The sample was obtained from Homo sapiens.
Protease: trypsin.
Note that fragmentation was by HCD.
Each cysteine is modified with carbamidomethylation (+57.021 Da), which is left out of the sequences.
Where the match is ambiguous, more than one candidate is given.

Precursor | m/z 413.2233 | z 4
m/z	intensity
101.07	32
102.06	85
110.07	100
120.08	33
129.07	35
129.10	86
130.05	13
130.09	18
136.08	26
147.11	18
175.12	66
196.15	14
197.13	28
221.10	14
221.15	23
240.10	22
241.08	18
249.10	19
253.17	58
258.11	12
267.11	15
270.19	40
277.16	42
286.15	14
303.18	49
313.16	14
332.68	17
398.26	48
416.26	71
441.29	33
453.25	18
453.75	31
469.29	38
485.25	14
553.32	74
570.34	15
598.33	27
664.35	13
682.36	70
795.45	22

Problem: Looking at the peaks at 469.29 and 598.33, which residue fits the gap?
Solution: The difference is 129.04, which corresponds to glutamate (E), residue mass 129.04.

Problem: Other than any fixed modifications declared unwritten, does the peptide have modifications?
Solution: None to report.

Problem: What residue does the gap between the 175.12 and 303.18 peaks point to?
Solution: The difference is 128.06, which corresponds to glutamine (Q), residue mass 128.06.

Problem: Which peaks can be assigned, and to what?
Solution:
m/z 175.12: y1 +R
m/z 303.18: y2 +Q
m/z 416.26: y3 +L
m/z 553.32: y4 +H
m/z 277.16: y4²⁺
m/z 682.36: y5 +E
m/z 795.45: y6 +I
m/z 270.19: b2 +IR
m/z 398.26: b3 +Q
m/z 469.29: b4 +A
m/z 598.33: b5 +E
m/z 286.15: y2-NH3
m/z 664.35: y5-H2O
m/z 332.68: y5-H2O²⁺
m/z 453.25: y7-H2O²⁺
m/z 453.75: y7-NH3²⁺
m/z 253.17: b2-NH3
m/z 441.29: a4
m/z 570.34: a5
m/z 240.10: EQ-H2O internal
m/z 249.10: EH-H2O internal
m/z 258.11: EQ internal
m/z 267.11: EH internal
m/z 485.25: RQAE internal
m/z 101.07: imm Q
m/z 102.06: imm E
m/z 110.07: imm H

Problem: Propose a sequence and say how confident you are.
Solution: {"IRQAEEQIEHLQR": "99%"}

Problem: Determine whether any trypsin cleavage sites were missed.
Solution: After R2; 1 in total.

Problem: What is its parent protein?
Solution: E3 ubiquitin-protein ligase BRE1B (RNF40, O75150), residues 730 to 742.

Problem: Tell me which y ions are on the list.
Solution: y1, y2, y3, y4, y5 and y6.

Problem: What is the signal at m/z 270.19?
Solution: Identity of m/z 270.19: b2 - the first 2 residues (IR), charge 1+.